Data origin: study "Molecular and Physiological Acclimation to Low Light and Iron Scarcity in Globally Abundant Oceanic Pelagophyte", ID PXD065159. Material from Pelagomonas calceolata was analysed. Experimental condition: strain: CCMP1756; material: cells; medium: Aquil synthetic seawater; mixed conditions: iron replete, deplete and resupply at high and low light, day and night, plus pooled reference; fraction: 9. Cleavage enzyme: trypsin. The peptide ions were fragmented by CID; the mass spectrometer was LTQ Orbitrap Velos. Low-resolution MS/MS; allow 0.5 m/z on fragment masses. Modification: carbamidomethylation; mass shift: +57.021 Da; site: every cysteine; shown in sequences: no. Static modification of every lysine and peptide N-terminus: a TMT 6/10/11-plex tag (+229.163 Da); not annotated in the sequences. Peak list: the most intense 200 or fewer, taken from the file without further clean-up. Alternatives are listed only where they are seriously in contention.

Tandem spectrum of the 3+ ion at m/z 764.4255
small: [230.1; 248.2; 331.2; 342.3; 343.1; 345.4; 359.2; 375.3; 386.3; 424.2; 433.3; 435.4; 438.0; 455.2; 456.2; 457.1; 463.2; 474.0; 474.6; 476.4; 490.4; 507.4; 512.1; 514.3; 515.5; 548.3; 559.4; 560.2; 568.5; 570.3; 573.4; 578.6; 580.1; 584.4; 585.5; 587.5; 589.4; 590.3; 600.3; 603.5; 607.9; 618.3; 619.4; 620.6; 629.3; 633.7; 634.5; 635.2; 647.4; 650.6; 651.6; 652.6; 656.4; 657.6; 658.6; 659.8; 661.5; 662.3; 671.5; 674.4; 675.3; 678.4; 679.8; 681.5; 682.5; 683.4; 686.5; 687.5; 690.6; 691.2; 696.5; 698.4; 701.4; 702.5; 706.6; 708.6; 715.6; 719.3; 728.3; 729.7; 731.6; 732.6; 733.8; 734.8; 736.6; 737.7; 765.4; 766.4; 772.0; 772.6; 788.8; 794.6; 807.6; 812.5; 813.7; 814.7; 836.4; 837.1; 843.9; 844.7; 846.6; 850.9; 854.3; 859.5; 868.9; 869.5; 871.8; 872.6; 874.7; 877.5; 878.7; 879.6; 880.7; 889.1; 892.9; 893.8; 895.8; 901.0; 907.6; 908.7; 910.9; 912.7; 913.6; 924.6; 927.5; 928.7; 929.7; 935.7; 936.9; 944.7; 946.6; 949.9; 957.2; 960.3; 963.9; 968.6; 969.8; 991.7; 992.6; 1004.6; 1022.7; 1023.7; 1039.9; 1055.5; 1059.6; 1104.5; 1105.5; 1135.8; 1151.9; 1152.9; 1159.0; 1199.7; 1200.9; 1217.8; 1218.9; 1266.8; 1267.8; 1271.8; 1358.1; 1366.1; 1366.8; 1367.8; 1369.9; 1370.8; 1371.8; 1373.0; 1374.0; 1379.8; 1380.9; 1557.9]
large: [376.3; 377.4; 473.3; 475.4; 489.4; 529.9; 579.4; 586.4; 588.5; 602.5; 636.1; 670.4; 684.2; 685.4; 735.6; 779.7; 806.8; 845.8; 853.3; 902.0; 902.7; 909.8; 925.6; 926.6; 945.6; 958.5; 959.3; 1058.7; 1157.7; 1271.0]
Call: N(+0.98)GLAPEIPEDLYM(+15.99)LIK
ID confidence: 95%
Monoisotopic mass: 2290.2536 Da | Matched intensity: 37% | Bond coverage: 11 of 15 | Observed mass: 2290.255 Da | Order not fixed by the main ion series: N1-G2, E9-L11, Y12-M13
Identified fragments: y1 = 376.3 | y2 = 489.4 | y3 = 602.5 | y5 = 912.7 | y9 = 1366.8 | y9++ = 684.2 | y12++ = 853.3 | y13++ = 889.1 | y14++ = 945.6 | b4 = 586.4 | b5 = 683.4 | b5++ = 342.3 | b6 = 812.5 | b7 = 925.6 | b8 = 1022.7 | b11 = 1379.8 | b13++ = 845.8 | b14++ = 902.0 | b15++ = 958.5 | b7-H2O = 907.6 | y1 isotope = 377.4 | y2 isotope = 490.4 | b4 isotope = 587.5 | y3 isotope = 603.5 | b6 isotope = 813.7 | y5 isotope = 913.6 | b7 isotope = 926.6 | b8 isotope = 1023.7 | y9 isotope = 1367.8 | b11 isotope = 1380.9